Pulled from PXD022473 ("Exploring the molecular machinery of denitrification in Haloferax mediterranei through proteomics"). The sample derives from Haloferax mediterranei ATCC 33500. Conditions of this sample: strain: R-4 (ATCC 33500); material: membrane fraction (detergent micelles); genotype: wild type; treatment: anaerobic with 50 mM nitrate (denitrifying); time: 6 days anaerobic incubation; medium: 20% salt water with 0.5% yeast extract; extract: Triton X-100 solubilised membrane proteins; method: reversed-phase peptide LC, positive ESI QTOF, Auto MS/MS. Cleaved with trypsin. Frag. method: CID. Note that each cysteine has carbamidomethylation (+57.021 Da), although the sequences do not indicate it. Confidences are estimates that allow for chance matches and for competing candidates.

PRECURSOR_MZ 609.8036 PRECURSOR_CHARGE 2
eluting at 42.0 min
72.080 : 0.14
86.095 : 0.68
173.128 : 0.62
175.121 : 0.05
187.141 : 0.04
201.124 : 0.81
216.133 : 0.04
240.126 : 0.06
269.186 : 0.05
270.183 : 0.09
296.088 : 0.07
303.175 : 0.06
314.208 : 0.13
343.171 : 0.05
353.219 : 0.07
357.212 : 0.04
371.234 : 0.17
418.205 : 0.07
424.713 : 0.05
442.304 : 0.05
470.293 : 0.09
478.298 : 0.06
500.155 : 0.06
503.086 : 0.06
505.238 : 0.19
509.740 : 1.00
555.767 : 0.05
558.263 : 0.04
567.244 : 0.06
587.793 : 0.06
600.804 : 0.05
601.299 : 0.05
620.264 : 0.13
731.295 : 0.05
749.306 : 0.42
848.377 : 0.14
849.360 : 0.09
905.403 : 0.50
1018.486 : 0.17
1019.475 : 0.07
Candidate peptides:
1) SILGVEDSDAGR (0.99)
Elemental formula: C49H83N15O21; Theoretical neutral mass: 1217.5888 Da; Error: +3.2 ppm; Explained intensity: 86%; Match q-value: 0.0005; Taxon: Haloferax mediterranei
Fragment ions:
m/z 509.740: y10++
m/z 201.124: b2
m/z 86.095: Imm-L/I
m/z 173.128: a2
m/z 905.403: y9
m/z 749.306: y7
m/z 505.238: y5
m/z 1018.486: y10
m/z 371.234: b4
m/z 848.377: y8
m/z 72.080: Imm-V
m/z 314.208: b3
m/z 620.264: y6
m/z 470.293: b5
m/z 270.183: internal LGV
m/z 418.205: y4
m/z 353.219: b4-H2O
m/z 303.175: y3
m/z 442.304: a5
m/z 731.295: y7-H2O
m/z 601.299: p-NH3++
m/z 600.804: p-H2O++
m/z 175.121: y1